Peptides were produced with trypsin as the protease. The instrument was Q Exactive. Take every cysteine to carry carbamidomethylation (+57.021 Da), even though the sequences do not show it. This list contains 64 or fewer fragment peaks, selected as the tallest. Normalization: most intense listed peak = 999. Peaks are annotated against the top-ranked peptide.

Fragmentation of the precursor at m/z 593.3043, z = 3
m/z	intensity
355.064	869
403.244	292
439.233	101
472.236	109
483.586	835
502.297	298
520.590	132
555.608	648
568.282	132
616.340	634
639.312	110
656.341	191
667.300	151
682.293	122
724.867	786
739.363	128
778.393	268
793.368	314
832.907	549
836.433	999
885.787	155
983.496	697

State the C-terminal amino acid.
R, arginine.

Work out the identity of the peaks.
502.297 y4; 616.340 y5; 836.433 y7; 983.496 y8; 656.341 y11(2+); 724.867 y12(2+); 832.907 y14(2+); 555.608 y14(3+); 667.300 b6; 639.312 a6

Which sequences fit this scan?
ISEHAEKFGYNVVER [0.99]